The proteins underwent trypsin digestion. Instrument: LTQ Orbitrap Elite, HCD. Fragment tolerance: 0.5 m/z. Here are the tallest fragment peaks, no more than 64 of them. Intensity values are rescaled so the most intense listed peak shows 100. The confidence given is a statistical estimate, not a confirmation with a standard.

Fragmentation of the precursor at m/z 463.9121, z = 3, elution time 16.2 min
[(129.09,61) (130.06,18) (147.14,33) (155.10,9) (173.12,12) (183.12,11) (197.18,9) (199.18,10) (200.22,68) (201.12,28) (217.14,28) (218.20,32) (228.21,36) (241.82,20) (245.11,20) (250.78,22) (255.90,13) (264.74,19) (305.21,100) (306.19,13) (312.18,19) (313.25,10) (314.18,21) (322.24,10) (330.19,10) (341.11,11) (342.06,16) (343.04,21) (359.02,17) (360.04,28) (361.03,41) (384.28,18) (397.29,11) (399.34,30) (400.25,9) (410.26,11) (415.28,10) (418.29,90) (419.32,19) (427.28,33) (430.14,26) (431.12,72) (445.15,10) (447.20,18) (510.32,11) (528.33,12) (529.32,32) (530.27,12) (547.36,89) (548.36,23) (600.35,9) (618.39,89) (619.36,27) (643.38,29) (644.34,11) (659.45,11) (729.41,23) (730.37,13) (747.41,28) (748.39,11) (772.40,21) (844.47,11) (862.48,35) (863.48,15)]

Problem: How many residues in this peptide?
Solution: 13 residues long.

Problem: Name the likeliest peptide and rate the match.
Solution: AKNITDEAEISAK (confidence 99%)

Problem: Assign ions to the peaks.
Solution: y1-H2O (129.09), y1 (147.14), b2-NH3 (183.12), b2 (200.22), y2 (218.20), b5²⁺ (264.74), y3 (305.21), b3 (314.18), b6²⁺ (322.24), b4-NH3 (410.26), y4 (418.29), y4 13C (419.32), b4 (427.28), b5-H2O (510.32), b5 (528.33), y5 (547.36), y5 13C (548.36), y6 (618.39), y6 13C (619.36), b6 (643.38), b6 13C (644.34), y7 (747.41), y7 13C (748.39), b7 (772.40), y8 (862.48), y8 13C (863.48)